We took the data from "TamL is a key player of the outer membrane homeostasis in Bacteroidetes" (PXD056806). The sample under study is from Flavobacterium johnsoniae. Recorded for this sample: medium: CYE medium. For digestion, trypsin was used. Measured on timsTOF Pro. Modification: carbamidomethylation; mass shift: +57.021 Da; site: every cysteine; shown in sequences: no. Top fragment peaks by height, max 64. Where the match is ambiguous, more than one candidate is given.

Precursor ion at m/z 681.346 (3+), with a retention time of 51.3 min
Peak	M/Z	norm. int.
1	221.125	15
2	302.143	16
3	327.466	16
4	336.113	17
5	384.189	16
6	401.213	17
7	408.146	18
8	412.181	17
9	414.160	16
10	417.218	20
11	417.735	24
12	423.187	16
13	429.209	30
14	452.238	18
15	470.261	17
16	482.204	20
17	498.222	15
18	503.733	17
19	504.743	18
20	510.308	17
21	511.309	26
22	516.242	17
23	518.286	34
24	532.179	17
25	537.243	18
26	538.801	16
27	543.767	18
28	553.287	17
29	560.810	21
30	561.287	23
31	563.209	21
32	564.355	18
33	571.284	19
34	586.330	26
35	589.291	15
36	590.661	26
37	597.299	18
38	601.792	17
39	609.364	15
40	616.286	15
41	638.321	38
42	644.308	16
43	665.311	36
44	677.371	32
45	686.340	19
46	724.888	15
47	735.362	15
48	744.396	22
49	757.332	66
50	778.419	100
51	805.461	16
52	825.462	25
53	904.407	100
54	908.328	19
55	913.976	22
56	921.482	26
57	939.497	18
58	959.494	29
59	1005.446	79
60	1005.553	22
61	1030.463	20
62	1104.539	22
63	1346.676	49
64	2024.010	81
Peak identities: a5 (401.213), b5-17 (412.181), b5 (429.209), y10-18(2+) (543.767), b12-18(2+) (560.810), b15-18(2+) (735.362), y7 (757.332), y8 (904.407), y17(2+) (913.976), b10-17 (921.482), y9 (1005.446), y10 (1104.539)
ID: SGANVKPGINVTFDSSYGTK
Reliability: fairly high
Modifications: none
Elemental formula: C89H140N24O31
Monoisotopic mass: 2041.0116 Da
Matched intensity: 26%
Backbone bonds with an ion: 6 of 19
Order not shown by the fragments: S1-A3, N4-V5, K6-N10, D14-K20